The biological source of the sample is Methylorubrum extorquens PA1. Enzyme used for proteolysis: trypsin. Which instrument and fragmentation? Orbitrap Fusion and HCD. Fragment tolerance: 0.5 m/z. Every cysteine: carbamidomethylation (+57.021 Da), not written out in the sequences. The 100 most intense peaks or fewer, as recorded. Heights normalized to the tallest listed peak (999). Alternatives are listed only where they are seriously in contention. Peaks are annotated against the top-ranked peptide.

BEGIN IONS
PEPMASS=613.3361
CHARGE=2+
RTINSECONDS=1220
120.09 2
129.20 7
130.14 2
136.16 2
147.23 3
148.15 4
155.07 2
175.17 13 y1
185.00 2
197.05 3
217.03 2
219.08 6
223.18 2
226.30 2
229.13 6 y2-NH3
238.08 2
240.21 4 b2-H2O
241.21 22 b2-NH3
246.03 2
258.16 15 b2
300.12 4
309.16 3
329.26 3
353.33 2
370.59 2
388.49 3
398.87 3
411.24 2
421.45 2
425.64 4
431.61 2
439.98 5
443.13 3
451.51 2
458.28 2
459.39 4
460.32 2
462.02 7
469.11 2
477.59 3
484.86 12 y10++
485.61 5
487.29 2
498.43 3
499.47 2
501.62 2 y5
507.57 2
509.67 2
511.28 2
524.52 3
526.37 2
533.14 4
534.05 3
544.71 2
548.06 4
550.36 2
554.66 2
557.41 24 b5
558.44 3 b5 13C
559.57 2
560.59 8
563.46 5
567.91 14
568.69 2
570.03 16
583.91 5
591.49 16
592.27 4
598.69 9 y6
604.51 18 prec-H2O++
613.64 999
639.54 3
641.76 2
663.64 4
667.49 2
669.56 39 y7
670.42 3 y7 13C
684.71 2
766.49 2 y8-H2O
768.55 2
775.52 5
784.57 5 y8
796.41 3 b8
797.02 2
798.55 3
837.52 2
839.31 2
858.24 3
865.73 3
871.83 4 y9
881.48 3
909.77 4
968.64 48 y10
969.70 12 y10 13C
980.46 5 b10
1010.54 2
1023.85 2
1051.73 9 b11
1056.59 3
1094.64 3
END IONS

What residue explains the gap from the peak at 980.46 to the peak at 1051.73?
gap=71.27; residue=alanine (A); residue mass=71.04

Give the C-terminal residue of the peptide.
It is arginine (R).

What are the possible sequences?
{"TRPSDAPAIAAR": "almost certain"}

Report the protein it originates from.
Alpha/beta hydrolase fold domain-containing protein (KEC54_18940, A0AAX3WDI0), residues 118 to 129 (not unique: other genes encoding it, 1).

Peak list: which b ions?
b2, b5, b8, b10 and b11.

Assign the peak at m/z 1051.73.
At m/z 1051.73: b11, corresponding to the first 11 residues (TRPSDAPAIAA), charge 1+.

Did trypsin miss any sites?
Missed sites: 0.